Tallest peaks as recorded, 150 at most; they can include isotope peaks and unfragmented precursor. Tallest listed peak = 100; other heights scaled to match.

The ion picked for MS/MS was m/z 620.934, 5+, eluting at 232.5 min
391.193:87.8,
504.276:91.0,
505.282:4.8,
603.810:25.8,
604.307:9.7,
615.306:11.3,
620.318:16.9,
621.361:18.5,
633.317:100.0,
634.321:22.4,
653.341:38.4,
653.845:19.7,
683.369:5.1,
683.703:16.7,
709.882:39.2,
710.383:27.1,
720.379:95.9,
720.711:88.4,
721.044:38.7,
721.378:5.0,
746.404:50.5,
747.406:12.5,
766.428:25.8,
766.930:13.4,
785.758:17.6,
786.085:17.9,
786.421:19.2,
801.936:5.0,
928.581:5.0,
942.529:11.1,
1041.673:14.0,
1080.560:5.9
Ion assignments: 391.193 = y3+ +SER | 504.276 = y4+ +L | 633.317 = y5+ +E | 746.404 = y6+ +I | 942.529 = y8+ +PV | 603.810 = b10++ | 653.341 = b11++ +V | 709.882 = b12++ +I | 766.428 = b13++ +L | 801.936 = b14++ +A | 720.379 = b19+++ | 785.758 = b21+++ +PV | 615.306 = y5-H2O+ | 505.282 = y4+ isotope | 604.307 = b10++ isotope | 634.321 = y5+ isotope | 653.845 = b11++ isotope | 710.383 = b12++ isotope | 720.711 = b19+++ isotope | 721.044 = b19+++ 2nd isotope | 721.378 = b19+++ 3rd isotope | 747.406 = y6+ isotope | 766.930 = b13++ isotope
Putative peptide: IKDQVDQLEHVILAGFSHQPVIELSER [0.90]
Modified residues: none | Elemental formula: C138H222N38O43 | Matched intensity: 88% | Bond coverage: 10 of 26 | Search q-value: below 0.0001 | Species: Pseudomonas putida | Stretches of unproven order: I1-H10, G15-Q19, P20-V21, S25-R27

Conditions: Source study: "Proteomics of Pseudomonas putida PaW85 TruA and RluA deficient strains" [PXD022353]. The sample was obtained from Pseudomonas putida KT2440. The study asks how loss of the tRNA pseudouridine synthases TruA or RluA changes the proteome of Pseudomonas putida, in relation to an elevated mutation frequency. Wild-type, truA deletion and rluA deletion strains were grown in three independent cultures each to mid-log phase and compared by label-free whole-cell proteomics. The sample: strain: PaW85 (KT2440 isogenic); material: whole cells; genotype: truA deletion; medium: M9 glucose + casamino acids; time: mid-log phase. Peptides were produced with trypsin as the protease. Instrument = LTQ Orbitrap XL.